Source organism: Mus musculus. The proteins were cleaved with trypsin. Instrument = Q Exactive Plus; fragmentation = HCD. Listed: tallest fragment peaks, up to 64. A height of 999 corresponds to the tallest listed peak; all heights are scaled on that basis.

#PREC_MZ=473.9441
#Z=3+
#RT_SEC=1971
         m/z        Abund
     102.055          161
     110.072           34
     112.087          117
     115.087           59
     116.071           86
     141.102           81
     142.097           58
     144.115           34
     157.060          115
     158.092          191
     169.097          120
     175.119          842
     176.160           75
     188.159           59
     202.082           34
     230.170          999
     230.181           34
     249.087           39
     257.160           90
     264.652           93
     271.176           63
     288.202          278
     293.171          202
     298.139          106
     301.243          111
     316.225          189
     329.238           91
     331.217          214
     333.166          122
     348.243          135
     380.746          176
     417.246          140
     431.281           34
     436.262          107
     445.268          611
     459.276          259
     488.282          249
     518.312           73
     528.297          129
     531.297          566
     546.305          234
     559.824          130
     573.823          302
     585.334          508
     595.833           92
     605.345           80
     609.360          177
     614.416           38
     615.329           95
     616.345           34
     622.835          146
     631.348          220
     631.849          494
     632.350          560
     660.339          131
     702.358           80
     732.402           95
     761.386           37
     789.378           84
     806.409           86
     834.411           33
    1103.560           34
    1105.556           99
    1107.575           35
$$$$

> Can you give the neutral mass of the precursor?
1418.810 Da. Working: subtract the proton mass 1.00728 from the m/z, then multiply by 3.

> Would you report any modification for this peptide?
Reportable modification: yes; a TMT 6/10/11-plex tag on the N-terminus and a TMT 6/10/11-plex tag on K6.

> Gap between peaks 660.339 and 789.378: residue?
Spacing 129.039 -> glutamate (E), residue mass 129.043.

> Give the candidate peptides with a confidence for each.
- [+229.1629]-VSDEEK[+229.1629]VR (prob. 0.99)

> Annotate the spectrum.
imm(E) = 102.06 | imm(R-NH3) = 112.09 | y1-NH3 = 158.09 | y1 = 175.12 | tag ion = 230.17 | y2-NH3 = 257.16 | a1 = 301.24 | y3++ = 316.23 | b1 = 329.24 | y4++ = 380.75 | y5-H2O++ = 436.26 | y5++ = 445.27 | b3 = 531.30 | b6++ = 573.82 | y3-NH3 = 614.42 | internal-EEK[+229.1629] = 616.35 | b4 = 660.34 | a5 = 761.39 | b5 = 789.38

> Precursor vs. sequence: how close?
The theoretical value, m/z 473.9451, yields a relative error of -2.1 ppm.

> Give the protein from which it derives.
F-actin-capping protein subunit alpha-1 (Capza1, P47753), residues 8 to 15.

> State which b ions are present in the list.
b1, b3, b4, b5 and b6.

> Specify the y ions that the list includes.
y1, y3, y4 and y5.